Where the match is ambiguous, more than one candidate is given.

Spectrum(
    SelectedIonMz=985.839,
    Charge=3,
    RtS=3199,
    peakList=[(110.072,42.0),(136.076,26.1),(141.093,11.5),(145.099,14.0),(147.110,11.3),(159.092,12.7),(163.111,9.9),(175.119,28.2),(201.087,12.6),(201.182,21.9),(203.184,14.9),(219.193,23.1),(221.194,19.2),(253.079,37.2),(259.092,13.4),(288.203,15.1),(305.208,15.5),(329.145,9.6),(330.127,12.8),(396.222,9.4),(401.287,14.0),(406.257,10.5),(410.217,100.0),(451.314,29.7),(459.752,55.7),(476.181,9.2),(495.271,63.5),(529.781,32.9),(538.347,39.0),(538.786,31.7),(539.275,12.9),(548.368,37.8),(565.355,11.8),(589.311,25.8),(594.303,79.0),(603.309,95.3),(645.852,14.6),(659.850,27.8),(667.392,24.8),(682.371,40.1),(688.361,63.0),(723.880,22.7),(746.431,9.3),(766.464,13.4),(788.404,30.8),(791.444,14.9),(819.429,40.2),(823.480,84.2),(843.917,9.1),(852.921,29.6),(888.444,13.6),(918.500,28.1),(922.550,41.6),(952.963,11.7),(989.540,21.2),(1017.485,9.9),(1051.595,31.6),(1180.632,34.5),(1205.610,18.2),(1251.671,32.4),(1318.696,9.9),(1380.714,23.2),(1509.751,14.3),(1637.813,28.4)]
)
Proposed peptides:
  [+304.2054]-TFEHVASEIGAEEAEEVGVEHLLR | 99%
Mods: an iTRAQ 8-plex tag on the N-terminus
Molecular formula: C122[13C]7H203N34[15N]O44
Matched intensity: 77%
Bond coverage: 22 of 23
Neutral mass: 2954.495 Da
Order not shown by the fragments: F2-E3
Ion assignments:
mz,ion
110.072,imm H
175.119,y1
201.087,int AE
259.092,int EE
288.203,y2
330.127,int AEE
401.287,y3
406.257,b1
410.217,b4++
459.752,b5++
495.271,b6++
529.781,b7-H2O++
538.347,y4
538.786,b7++
594.303,b8-H2O++
603.309,b8++
659.850,b9++
667.392,y5
682.371,b3
688.361,b10++
723.880,b11++
766.464,y6
788.404,b12++
819.429,b4
823.480,y7
843.917,b13-H2O++
852.921,b13++
888.444,b14++
918.500,b5
922.550,y8
952.963,b15++
989.540,b6
1017.485,b16++
1051.595,y9
1180.632,y10
1205.610,b8
1251.671,y11
1318.696,b9
1380.714,y12
1509.751,y13
1637.813,y15

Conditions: Sample: Penaeus vannamei. Conditions of this sample: material: hepatopancreas; treatment: white spot syndrome virus infection; time: 12 h post infection. Digestion enzyme: trypsin. Data acquired on Q Exactive HF.